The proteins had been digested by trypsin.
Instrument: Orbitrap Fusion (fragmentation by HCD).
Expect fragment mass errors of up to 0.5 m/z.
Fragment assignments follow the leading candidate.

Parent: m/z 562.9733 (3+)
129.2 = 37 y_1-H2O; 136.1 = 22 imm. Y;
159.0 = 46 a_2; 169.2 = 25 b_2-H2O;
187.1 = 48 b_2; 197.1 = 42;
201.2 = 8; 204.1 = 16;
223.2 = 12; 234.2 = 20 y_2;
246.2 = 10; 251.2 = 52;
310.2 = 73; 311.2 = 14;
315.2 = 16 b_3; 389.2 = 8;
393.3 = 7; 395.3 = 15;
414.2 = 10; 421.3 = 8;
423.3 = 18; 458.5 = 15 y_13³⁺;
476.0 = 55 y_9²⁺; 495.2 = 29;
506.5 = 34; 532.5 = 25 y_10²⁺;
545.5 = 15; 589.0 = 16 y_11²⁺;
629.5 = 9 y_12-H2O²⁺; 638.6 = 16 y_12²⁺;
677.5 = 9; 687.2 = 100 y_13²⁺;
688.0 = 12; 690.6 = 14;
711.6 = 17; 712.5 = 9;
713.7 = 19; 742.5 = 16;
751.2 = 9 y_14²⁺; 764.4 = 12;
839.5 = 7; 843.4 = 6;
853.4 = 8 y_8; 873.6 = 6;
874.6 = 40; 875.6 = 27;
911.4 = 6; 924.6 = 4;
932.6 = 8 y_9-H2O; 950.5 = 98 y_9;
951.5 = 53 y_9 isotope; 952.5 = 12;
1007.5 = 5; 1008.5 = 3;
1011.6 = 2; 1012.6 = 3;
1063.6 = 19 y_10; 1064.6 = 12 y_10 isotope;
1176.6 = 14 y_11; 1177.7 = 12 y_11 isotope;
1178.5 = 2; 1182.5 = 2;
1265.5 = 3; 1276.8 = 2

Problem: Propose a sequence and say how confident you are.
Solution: DAQPVLLPYKPSGSSK
Conf.: 99%

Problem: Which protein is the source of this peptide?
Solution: Centrosome-associated protein ALMS1 (Alms1, Q8K4E0), residues 2389 to 2404.

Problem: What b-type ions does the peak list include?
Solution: b2 and b3.

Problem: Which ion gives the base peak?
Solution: m/z 687.2 is assigned as y_13²⁺, that is, the last 13 residues (PVLLPYKPSGSSK), charge 2+.

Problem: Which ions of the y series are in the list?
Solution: y2, y8, y9, y10, y11, y12, y13 and y14.